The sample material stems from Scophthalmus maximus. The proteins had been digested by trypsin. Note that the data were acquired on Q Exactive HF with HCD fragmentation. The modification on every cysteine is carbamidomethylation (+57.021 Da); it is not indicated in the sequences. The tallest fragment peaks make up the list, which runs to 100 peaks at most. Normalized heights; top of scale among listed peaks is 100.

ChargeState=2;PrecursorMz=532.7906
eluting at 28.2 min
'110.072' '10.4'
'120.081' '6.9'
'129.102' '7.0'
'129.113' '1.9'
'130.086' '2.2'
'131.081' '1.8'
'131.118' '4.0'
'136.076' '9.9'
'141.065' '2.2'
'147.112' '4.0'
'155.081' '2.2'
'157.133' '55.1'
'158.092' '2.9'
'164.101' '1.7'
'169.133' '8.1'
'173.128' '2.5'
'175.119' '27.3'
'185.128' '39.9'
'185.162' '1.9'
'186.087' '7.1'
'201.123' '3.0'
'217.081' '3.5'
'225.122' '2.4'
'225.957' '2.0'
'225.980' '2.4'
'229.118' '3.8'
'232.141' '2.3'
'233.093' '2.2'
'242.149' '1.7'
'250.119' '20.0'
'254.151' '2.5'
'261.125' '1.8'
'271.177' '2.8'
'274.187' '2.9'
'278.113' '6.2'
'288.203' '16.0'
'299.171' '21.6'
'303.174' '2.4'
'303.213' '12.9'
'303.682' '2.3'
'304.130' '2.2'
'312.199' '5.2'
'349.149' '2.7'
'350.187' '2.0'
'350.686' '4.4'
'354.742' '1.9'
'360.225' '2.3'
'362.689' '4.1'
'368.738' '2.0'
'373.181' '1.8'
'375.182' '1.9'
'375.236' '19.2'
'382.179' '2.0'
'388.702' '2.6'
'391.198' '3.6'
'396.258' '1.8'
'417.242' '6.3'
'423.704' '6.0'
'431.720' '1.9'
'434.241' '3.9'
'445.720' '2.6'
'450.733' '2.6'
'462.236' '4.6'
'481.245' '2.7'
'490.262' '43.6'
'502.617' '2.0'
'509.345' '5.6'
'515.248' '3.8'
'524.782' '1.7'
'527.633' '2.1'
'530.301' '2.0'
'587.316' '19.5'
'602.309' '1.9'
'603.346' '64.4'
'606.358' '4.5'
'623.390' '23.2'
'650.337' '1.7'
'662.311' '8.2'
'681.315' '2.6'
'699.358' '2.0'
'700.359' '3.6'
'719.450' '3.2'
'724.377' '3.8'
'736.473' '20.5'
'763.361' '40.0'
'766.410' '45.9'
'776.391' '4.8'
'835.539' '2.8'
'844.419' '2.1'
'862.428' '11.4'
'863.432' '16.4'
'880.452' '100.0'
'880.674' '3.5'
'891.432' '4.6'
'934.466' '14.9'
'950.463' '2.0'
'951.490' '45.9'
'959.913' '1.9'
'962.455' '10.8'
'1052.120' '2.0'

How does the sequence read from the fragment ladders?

Charge 2+ and m/z 532.7906 put the neutral mass of the precursor at 1063.567 Da.

y ladder (C-terminus first), start = water + proton (19.018):
y1 175.119: +156.101 = R
y2 274.187: +99.068 = V
y3 375.236: +101.049 = T
y4 490.262: +115.026 = D
y5 603.346: +113.084 = L/I
y6 766.410: +163.064 = Y
y7 880.452: +114.042 = N
y8 951.490: +71.038 = A
From: last y ion; to: whole peptide (MH+); difference: 113.08 = L/I

Stepping through the b ions from the N-terminus, beginning from a proton (1.007):
b2 185.128: +184.121 = perhaps A + L/I (order unknown)
b3 299.171: +114.043 = N
b4 462.236: +163.065 = Y

The sequence assigned to this spectrum is LANYLDTVR, and its computed mass is 1063.566 Da. The masses do not tell L from I, so that choice is not read from the ladders.

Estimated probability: 0.99
What each peak is: [(129.113, "Imm-R"), (136.076, "Imm-Y"), (157.133, "a2+"), (158.092, "y1-NH3+"), (173.128, "int(TV-CO)"), (175.119, "y1+"), (185.128, "b2+"), (186.087, "int(AN)"), (201.123, "int(TV)"), (217.081, "int(DT)"), (229.118, "int(LD)"), (250.119, "int(NY-CO)"), (271.177, "a3+"), (274.187, "y2+"), (278.113, "int(NY)"), (299.171, "b3+"), (349.149, "int(ANY)"), (375.236, "y3+"), (391.198, "int(NYL)"), (431.720, "y7-H2O++"), (434.241, "a4+"), (462.236, "b4+"), (490.262, "y4+"), (603.346, "y5+"), (766.410, "y6+"), (863.432, "y7-NH3+"), (880.452, "y7+"), (934.466, "y8-NH3+"), (951.490, "y8+")]